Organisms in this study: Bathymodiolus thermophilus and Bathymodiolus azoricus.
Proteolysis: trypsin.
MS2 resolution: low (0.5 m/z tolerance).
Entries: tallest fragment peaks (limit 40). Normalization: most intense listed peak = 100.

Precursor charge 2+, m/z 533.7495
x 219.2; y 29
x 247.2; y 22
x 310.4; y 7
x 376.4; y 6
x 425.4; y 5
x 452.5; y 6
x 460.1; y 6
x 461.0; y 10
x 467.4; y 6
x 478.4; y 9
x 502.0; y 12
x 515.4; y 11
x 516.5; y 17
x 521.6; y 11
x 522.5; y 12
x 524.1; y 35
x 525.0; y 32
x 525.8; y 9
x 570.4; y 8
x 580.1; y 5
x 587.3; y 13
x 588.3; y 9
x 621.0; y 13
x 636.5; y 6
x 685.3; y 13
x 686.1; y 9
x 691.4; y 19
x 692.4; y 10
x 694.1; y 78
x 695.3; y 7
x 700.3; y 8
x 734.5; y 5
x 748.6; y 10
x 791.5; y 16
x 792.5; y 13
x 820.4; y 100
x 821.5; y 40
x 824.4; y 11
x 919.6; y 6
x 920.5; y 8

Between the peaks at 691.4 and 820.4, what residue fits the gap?
Here the gap is 129.0, a match for glutamate (E) with its residue mass of 129.0.

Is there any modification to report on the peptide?
Yes. Mods: oxidation on M5.

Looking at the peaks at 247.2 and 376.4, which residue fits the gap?
Gap: 129.2 | Match: glutamate (E) | Residue mass: 129.0

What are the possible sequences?
FVEYM[Oxidation]AYK
Reliability: 0.99

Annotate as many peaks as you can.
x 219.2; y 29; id a2
x 247.2; y 22; id b2
x 310.4; y 7; id y2
x 376.4; y 6; id b3
x 425.4; y 5; id unassigned
x 452.5; y 6; id unassigned
x 460.1; y 6; id y7++
x 461.0; y 10; id unassigned
x 467.4; y 6; id unassigned
x 478.4; y 9; id unassigned
x 502.0; y 12; id unassigned
x 515.4; y 11; id unassigned
x 516.5; y 17; id unassigned
x 521.6; y 11; id unassigned
x 522.5; y 12; id unassigned
x 524.1; y 35; id unassigned
x 525.0; y 32; id unassigned
x 525.8; y 9; id unassigned
x 570.4; y 8; id unassigned
x 580.1; y 5; id unassigned
x 587.3; y 13; id unassigned
x 588.3; y 9; id unassigned
x 621.0; y 13; id unassigned
x 636.5; y 6; id unassigned
x 685.3; y 13; id unassigned
x 686.1; y 9; id unassigned
x 691.4; y 19; id y5
x 692.4; y 10; id y5 M+1
x 694.1; y 78; id unassigned
x 695.3; y 7; id unassigned
x 700.3; y 8; id unassigned
x 734.5; y 5; id unassigned
x 748.6; y 10; id unassigned
x 791.5; y 16; id unassigned
x 792.5; y 13; id unassigned
x 820.4; y 100; id y6
x 821.5; y 40; id y6 M+1
x 824.4; y 11; id unassigned
x 919.6; y 6; id y7
x 920.5; y 8; id b7

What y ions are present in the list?
y2, y5, y6 and y7.

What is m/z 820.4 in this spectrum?
m/z 820.4 corresponds to y6, i.e. the last 6 residues (EYMAYK), charge 1+.